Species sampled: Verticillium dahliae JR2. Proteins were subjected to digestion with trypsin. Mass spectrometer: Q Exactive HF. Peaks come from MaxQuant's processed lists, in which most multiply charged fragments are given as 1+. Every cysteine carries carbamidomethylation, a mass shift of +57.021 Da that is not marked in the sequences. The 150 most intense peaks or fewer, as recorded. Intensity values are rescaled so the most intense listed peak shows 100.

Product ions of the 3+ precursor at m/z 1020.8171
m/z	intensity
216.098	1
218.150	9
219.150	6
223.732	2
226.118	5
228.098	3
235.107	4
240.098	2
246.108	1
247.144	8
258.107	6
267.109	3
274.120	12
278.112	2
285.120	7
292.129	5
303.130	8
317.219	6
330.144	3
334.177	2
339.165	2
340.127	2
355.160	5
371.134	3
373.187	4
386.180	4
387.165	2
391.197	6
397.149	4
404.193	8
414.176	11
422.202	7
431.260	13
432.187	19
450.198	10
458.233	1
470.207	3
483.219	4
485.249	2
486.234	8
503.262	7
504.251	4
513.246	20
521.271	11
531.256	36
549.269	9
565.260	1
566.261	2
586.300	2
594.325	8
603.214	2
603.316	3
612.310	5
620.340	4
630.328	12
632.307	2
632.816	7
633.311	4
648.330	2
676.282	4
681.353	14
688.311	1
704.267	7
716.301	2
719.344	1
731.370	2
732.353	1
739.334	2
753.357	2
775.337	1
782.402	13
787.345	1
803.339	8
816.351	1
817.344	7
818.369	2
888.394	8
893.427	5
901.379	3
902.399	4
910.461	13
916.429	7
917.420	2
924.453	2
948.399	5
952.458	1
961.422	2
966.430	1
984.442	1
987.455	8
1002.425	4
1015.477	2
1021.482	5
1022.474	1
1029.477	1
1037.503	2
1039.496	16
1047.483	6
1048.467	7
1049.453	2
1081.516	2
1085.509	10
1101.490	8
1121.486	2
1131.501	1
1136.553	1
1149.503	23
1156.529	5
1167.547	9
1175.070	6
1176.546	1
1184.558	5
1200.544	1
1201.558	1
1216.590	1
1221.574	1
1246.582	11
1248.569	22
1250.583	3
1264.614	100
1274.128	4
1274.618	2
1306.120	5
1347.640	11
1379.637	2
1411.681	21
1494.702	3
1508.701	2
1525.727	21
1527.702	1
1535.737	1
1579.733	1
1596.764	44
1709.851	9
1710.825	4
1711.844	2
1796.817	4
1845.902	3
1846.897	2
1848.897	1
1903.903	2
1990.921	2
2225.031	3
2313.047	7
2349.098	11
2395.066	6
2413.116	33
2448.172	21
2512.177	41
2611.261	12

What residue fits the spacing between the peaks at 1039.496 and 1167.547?
Peak-to-peak difference 128.051; matches glutamine (Q), residue mass 128.059.

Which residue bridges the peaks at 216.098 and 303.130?
Observed 87.032, residue mass 87.032, matched to serine (S).

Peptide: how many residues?
It contains 29 residues.

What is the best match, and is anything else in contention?
GTGSFVVTSSM[+15.9949]SGHIANFPQEQTSYNVAK, 99%

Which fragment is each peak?
| m/z | ion |
|---|---|
| 216.098 | b(3) |
| 218.150 | y(2) |
| 219.150 | int FV-CO |
| 226.118 | int PQ |
| 228.098 | int TGS-H2O |
| 235.107 | int SF |
| 240.098 | int QE-H2O |
| 246.108 | int TGS |
| 247.144 | int FV |
| 258.107 | int QE |
| 274.120 | int GSF-H2O |
| 278.112 | int YN |
| 285.120 | b(4)-H2O |
| 292.129 | int GSF |
| 303.130 | b(4) |
| 317.219 | y(3) |
| 334.177 | int SFV |
| 355.160 | int PQE |
| 373.187 | int FPQ |
| 391.197 | int GSFV |
| 422.202 | a(5) |
| 431.260 | y(4) |
| 432.187 | b(5)-H2O |
| 450.198 | b(5) |
| 483.219 | int PQEQ |
| 521.271 | a(6) |
| 531.256 | b(6)-H2O |
| 549.269 | b(6) |
| 594.325 | y(5) |
| 620.340 | a(7) |
| 630.328 | b(7)-H2O |
| 632.816 | y(11)^2 |
| 648.330 | b(7) |
| 681.353 | y(6) |
| 731.370 | b(8)-H2O |
| 782.402 | y(7) |
| 893.427 | y(8)-NH3 |
| 910.461 | y(8) |
| 952.458 | y(17)^2 |
| 1039.496 | y(9) |
| 1131.501 | b(22)-NH3^2 |
| 1156.529 | y(21)^2 |
| 1167.547 | y(10) |
| 1264.614 | y(11) |
| 1274.128 | y(24)-CH4SO^2 |
| 1306.120 | y(24)^2 |
| 1411.681 | y(12) |
| 1508.701 | y(13)-NH3 |
| 1525.727 | y(13) |
| 1579.733 | y(14)-NH3 |
| 1596.764 | y(14) |
| 1709.851 | y(15) |
| 1796.817 | b(18) |
| 1903.903 | y(17) |
| 2225.031 | y(20) |
| 2349.098 | y(22)-CH4SO |
| 2395.066 | y(22)-H2O |
| 2413.116 | y(22) |
| 2448.172 | y(23)-CH4SO |
| 2512.177 | y(23) |
| 2611.261 | y(24) |